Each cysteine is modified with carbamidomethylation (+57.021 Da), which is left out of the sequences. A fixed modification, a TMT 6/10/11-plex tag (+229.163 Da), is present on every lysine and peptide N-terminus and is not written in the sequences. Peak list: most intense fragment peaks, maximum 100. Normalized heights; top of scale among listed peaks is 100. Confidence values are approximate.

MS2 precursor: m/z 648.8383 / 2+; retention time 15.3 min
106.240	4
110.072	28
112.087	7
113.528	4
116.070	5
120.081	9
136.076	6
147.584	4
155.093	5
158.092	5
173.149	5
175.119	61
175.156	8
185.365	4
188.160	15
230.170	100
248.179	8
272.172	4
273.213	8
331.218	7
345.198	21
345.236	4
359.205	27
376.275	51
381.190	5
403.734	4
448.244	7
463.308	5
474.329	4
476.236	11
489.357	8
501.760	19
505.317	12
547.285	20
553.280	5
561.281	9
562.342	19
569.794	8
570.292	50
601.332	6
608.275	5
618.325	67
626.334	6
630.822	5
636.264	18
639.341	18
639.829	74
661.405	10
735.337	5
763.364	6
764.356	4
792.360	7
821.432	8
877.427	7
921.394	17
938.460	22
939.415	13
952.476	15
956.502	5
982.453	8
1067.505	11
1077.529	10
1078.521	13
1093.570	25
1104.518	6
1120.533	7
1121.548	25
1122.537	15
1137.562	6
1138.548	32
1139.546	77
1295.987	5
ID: DMCVGEK - 0.99
Modified residues: only the fixed ones | Protein's organism: Gallus gallus | Observed mass: 1295.662 Da
Fragment assignments: 230.170: intact tag, 639.829: prec-H2O++, 376.275: y1, 345.198: b1, 562.342: y3, 636.264: b3, 921.394: b6, 952.476: y6, 505.317: y2, 476.236: b2, 661.405: y4, 821.432: y5, 448.244: a2, 792.360: b5, 608.275: a3, 735.337: b4, 764.356: a5

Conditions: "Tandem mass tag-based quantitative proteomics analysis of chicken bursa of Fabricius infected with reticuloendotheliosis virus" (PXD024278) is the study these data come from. The sample was prepared from Gallus gallus. Recorded for this sample: strain: specific-pathogen-free chicken; material: bursa of Fabricius; fraction: 5. Proteolysis was carried out with trypsin. How were the spectra acquired? On Q Exactive Plus, using HCD.